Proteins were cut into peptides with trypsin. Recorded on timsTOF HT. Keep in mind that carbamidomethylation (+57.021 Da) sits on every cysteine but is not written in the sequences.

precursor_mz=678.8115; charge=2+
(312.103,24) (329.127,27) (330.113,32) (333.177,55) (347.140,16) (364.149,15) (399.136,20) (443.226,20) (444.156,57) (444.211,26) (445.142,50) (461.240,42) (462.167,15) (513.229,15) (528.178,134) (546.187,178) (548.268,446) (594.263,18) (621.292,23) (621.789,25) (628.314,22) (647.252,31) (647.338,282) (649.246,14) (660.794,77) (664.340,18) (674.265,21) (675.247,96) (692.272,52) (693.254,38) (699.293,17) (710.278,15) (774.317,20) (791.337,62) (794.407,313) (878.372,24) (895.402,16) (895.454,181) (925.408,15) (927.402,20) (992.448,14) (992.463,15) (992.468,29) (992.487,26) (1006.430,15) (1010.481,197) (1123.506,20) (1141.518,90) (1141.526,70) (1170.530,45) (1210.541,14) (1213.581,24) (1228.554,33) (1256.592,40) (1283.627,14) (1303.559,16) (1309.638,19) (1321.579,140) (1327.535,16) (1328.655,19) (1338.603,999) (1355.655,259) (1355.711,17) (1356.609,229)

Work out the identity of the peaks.
| m/z | ion |
|---|---|
| 333.177 | y(3) +ADK |
| 461.240 | y(4) +Q |
| 548.268 | y(5) +S |
| 647.338 | y(6) +V |
| 794.407 | y(7) +F |
| 895.454 | y(8) +T |
| 1010.481 | y(9) +D |
| 1141.518 | y(10) +M |
| 1228.554 | y(11) +S |
| 347.140 | b(3) +QSM |
| 462.167 | b(4) +D |
| 710.278 | b(6) +TF |
| 443.226 | y(4)-H2O |
| 444.211 | y(4)-NH3 |
| 992.468 | y(9)-H2O |
| 1123.506 | y(10)-H2O |
| 1210.541 | y(11)-H2O |
| 329.127 | b(3)-H2O |
| 330.113 | b(3)-NH3 |
| 444.156 | b(4)-H2O |
| 445.142 | b(4)-NH3 |
| 546.187 | b(5)-NH3 |
| 692.272 | b(6)-H2O |
| 693.254 | b(6)-NH3 |
| 791.337 | b(7)-H2O |
| 878.372 | b(8)-H2O |
| 1006.430 | b(9)-H2O |
| 1356.609 | p |
| 364.149 | internal DTF |

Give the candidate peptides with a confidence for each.
QSMDTFVSQADK
Assignment confidence: near certain
Lower-ranked matches: -

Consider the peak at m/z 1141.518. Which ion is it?
m/z 1141.518 is labelled y(10), which refers to the last 10 residues (MDTFVSQADK), charge 1+.

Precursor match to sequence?
m/z (calc) = 678.8086; error = +4.2 ppm.

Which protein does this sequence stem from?
Tetratricopeptide repeat protein (D1631_17585, A0A3M7TKP4), residues 325 to 336 (shared; other genes: 1).

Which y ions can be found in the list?
y3, y4, y5, y6, y7, y8, y9, y10 and y11.